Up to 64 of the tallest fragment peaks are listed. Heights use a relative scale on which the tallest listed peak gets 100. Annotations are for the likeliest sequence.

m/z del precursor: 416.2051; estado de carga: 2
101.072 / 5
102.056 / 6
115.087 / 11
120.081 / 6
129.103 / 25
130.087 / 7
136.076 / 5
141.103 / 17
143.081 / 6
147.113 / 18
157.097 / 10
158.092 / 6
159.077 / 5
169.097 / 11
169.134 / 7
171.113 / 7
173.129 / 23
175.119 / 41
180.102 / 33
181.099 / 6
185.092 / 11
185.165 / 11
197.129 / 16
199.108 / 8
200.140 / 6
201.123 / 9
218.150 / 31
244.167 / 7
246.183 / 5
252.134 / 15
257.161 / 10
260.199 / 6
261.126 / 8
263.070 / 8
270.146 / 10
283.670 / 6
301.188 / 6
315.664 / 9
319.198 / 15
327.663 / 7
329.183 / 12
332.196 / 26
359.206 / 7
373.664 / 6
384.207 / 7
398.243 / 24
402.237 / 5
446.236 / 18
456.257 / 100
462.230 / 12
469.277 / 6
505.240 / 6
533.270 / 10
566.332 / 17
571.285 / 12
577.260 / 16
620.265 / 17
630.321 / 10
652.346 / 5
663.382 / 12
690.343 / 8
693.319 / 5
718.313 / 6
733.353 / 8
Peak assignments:
y1 +R 175.12
y3 +PS 359.21
y4 +P 456.26
y5 +D 571.29
y6 +M(ox) 718.31
b2 +LM(ox) 261.13
y1-NH3 158.09
b2-CH4SO 197.13
precursor-CH4SO++ 384.21
Sequences that fit:
- LM(ox)DPPSR	0.99
Calculated monoisotopic mass: 830.3956 Da; Share of listed intensity explained: 25%; Bond coverage: 5 of 6; Protein: ATP-dependent DNA/RNA helicase DHX36 (DHX36, A0A1D5PHB6)

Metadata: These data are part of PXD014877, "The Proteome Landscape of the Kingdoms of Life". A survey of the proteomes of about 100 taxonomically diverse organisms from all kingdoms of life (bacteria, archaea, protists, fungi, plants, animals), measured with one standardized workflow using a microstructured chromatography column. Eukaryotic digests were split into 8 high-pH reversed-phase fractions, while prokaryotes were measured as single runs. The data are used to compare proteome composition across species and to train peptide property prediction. Experimental condition: organism: Gallus gallus; fraction: high-pH fraction 7. The protein sample was treated with trypsin for digestion. Which instrument and fragmentation? Q Exactive and HCD.